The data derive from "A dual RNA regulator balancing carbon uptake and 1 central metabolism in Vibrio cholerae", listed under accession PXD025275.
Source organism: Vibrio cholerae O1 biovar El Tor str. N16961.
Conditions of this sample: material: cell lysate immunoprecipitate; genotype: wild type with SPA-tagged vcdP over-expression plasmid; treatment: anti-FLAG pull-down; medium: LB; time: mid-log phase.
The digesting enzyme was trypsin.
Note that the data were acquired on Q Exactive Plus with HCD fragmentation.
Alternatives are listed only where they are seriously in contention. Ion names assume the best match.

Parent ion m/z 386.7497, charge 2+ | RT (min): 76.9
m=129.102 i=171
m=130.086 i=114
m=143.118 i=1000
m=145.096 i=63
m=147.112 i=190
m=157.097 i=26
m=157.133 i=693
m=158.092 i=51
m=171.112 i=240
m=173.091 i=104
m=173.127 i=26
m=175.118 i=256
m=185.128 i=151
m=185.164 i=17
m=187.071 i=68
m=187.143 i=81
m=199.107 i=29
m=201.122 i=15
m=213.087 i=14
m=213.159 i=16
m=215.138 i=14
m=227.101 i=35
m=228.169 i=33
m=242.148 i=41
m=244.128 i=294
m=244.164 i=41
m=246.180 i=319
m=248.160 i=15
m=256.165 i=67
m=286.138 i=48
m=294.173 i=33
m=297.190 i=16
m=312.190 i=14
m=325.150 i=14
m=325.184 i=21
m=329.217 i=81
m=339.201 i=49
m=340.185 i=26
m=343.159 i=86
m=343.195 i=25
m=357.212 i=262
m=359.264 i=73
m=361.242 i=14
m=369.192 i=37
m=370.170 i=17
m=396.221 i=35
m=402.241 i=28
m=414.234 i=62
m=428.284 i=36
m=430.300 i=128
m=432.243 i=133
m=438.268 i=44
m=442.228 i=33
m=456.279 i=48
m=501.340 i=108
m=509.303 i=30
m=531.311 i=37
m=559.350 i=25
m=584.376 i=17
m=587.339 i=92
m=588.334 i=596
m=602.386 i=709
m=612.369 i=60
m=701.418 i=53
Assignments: y1 +K at 147.112, y2 +V at 246.180, y3 +L at 359.264, y4 +A at 430.300, y5 +A at 501.340, y6 +T at 602.386, b2 +AV at 171.112, b4 +TA at 343.195, b5 +A at 414.234, y1-H2O at 129.102, y1-NH3 at 130.086, y2-H2O at 228.169, y6-H2O at 584.376, b4-H2O at 325.184, b5-H2O at 396.221, b6-H2O at 509.303, a2 at 143.118, a3 at 244.164, int. TA-CO at 145.096, int. AL-CO at 157.133, int. TA at 173.091, int. VT-CO at 173.127, int. AL at 185.128, int. LV-CO at 185.164, int. VT at 201.122, int. LV at 213.159, int. TAA at 244.128, int. AAL at 256.165, int. TAAL at 357.212
Peptide candidates:
1. AVTAALVK [99%]
Chemical formula: C35H65N9O10
Monoisotopic mass: 771.4854 Da
Precursor error: -0.8 ppm
Bond coverage: 6 of 7
Protein: Elongation factor Ts (tsf, Q9KPV3)
Organism: Vibrio cholerae